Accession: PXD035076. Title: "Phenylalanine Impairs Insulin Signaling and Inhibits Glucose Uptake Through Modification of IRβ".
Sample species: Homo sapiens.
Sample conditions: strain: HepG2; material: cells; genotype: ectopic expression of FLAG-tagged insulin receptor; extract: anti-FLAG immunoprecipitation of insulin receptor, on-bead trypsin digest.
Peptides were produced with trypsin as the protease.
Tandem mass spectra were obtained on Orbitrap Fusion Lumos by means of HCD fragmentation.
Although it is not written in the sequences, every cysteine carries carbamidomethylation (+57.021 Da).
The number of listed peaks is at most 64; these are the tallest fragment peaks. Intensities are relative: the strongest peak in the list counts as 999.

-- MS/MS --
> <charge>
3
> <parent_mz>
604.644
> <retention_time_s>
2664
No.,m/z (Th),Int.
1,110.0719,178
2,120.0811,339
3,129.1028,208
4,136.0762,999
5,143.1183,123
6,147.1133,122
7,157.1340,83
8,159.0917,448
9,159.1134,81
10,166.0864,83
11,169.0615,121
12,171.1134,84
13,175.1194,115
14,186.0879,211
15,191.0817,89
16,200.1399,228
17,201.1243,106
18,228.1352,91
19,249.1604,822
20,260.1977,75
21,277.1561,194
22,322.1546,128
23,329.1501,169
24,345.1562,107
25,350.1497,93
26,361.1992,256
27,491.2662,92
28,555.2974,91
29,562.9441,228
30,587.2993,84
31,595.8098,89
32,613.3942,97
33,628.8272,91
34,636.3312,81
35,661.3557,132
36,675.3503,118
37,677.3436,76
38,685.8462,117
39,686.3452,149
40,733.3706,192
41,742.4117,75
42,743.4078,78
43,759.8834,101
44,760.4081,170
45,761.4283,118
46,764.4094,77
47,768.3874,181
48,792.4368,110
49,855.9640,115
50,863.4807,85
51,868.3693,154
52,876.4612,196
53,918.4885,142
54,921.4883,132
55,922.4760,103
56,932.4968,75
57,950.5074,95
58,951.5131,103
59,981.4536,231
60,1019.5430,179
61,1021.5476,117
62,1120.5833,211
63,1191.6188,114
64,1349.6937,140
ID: IYWGTATTGKPHVAYF
Match confidence: 0.99
Other contenders: none close
PTMs: none
Bonds covered: 9 of 15
Residues the ladder does not order: I1-Y2, G4-T5, G9-K10, P11-A14
Explained peaks: immonium H (110.0719), immonium F (120.0811), immonium Y (136.0762), internal VA-CO (143.1183), immonium W (159.0917), y1+ (166.0864), internal VA (171.1134), a2+ (249.1604), b2+ (277.1561), internal YW-CO (322.1546), y2+ (329.1501), internal WGT (345.1562), internal YW (350.1497), y13++ (675.3503), y6+ (733.3706), y14-NH3++ (759.8834), y14++ (768.3874), y8+ (918.4885), y9+ (1019.5430), y10+ (1120.5833), y11+ (1191.6188), y13+ (1349.6937)